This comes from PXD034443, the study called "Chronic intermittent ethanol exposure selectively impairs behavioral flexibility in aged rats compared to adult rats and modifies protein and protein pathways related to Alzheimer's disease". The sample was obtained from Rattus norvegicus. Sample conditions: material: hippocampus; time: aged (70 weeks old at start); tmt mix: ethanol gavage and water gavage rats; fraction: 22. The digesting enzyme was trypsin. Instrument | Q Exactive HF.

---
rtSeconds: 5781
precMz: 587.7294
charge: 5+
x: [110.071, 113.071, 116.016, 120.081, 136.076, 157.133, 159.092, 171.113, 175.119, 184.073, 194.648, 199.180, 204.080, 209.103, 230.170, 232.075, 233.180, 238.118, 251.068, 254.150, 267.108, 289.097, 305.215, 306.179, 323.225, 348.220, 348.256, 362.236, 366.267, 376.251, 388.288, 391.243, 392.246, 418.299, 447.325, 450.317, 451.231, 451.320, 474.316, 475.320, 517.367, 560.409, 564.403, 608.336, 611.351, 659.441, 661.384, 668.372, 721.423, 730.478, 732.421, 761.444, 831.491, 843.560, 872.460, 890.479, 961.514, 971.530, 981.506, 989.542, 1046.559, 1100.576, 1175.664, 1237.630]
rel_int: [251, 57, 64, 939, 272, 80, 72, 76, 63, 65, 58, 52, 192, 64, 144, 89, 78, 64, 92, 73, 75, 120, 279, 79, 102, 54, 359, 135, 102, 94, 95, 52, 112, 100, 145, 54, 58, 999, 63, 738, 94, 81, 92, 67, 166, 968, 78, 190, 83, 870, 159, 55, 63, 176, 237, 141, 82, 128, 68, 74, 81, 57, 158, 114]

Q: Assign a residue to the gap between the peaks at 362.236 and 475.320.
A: Spacing 113.084 -> leucine or isoleucine (L/I), residue mass 113.084.

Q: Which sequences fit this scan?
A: (+304.21)-GLIAAIC(+57.02)AGPTALLAHEVGFGC(+57.02)K(+304.21)
Estimated confidence: 99%

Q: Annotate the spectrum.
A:
imm. H: 110.07
imm. F: 120.08
internal C(+57.02)A-CO: 204.08
internal AH: 209.10
internal C(+57.02)A: 232.08
internal HE: 267.11
internal C(+57.02)AG: 289.10
tag ion: 305.22
y2++: 306.18
b1: 362.24
a2: 447.33
internal LAHE: 451.23
y1: 451.32
b2: 475.32
a3: 560.41
y2: 611.35
b4: 659.44
y3: 668.37
b5: 730.48
b6: 843.56
y5: 872.46
y6: 971.53
y7: 1100.58
y8: 1237.63

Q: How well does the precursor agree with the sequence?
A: Compared with the calculated m/z (587.7296), the error amounts to -0.3 ppm.

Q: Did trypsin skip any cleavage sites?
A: There are none.

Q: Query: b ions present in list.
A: b1, b2, b4, b5 and b6.

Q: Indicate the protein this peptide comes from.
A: Parkinson disease protein 7 homolog (Park7, O88767), residues 100 to 122.